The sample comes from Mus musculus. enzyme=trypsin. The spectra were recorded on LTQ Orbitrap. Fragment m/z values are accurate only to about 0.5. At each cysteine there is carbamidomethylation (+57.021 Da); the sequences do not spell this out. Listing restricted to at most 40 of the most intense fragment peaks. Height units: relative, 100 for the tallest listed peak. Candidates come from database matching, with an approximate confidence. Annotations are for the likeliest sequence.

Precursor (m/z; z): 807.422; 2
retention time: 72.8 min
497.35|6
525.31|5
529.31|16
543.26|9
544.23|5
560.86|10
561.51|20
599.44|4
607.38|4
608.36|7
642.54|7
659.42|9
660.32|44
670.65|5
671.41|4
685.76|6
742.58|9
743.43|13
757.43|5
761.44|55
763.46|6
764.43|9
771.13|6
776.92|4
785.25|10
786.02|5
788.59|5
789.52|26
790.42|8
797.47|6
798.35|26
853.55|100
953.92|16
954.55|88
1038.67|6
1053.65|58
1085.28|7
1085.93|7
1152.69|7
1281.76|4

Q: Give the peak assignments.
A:
853.55: y7
954.55: y8
1053.65: y9
761.44: b7
660.32: b6
798.35: parent-H2O^2+
561.51: b5
529.31: y4
743.43: b7-H2O
543.26: b5-H2O
1152.69: y10
1281.76: y11

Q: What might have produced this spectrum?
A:
* GFQEVVTPNIFNSR[+6.0201] - 0.99

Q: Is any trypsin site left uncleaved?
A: Missed sites: 0.

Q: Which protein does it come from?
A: Threonine--tRNA ligase 1, cytoplasmic (Tars1, Q9D0R2), residues 367 to 380.

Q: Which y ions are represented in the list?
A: y4, y7, y8, y9, y10 and y11.